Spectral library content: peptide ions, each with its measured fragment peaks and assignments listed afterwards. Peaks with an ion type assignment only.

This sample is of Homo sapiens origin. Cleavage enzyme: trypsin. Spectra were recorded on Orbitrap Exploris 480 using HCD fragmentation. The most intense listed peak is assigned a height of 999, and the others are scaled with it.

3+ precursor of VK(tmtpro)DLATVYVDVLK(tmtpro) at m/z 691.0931
```text
136.0753 = 323 (Imm-Y)
173.1279 = 98 (TV-CO internal)
183.1122 = 59 (TV-H2O internal)
185.1280 = 47 (LA internal)
201.1228 = 172 (TV internal)
229.1176 = 130 (DL internal)
235.1435 = 178 (VY-CO internal)
263.1384 = 151 (VY internal)
300.1543 = 62 (DLA internal)
305.2136 = 187 (intact tag)
324.2050 = 69 (b3²⁺)
378.1651 = 172 (YVD internal)
451.3186 = 999 (y1)
457.7835 = 332 (b6-H2O²⁺)
466.7890 = 100 (b6²⁺)
507.3179 = 131 (b7-H2O²⁺)
532.3766 = 151 (b2)
548.3358 = 215 (K(tmtpro)D internal)
564.4023 = 954 (y2)
588.8495 = 55 (b8-H2O²⁺)
647.4030 = 473 (b3)
661.4182 = 83 (K(tmtpro)DL internal)
663.4706 = 249 (y3)
760.4887 = 164 (b4)
778.4971 = 572 (y4)
831.5233 = 193 (b5)
877.5650 = 237 (y5)
914.5602 = 131 (b6-H2O)
932.5700 = 133 (b6)
1013.6289 = 65 (b7-H2O)
1031.6384 = 93 (b7)
1040.6279 = 210 (y6)
```
Match probability: 99%

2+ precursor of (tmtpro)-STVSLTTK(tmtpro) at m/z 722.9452
```text
305.2139 = 746 (intact tag)
364.2509 = 93 (a1)
392.2454 = 368 (b1)
451.3190 = 999 (y1)
465.2987 = 79 (a2)
475.2838 = 88 (b2-H2O)
493.2935 = 414 (b2)
534.3557 = 94 (y2-H2O)
552.3659 = 379 (y2)
564.3677 = 165 (a3)
592.3616 = 612 (b3)
653.4136 = 617 (y3)
661.3853 = 124 (b4-H2O)
679.3929 = 590 (b4)
713.9405 = 159 (precursor-H2O²⁺)
766.4999 = 224 (y4)
774.4677 = 199 (b5-H2O)
792.4765 = 315 (b5)
853.5302 = 716 (y5)
893.5248 = 293 (b6)
952.5981 = 174 (y6)
976.5631 = 182 (b7-H2O)
994.5792 = 101 (b7)
1053.6487 = 200 (y7)
```
Match probability: 99%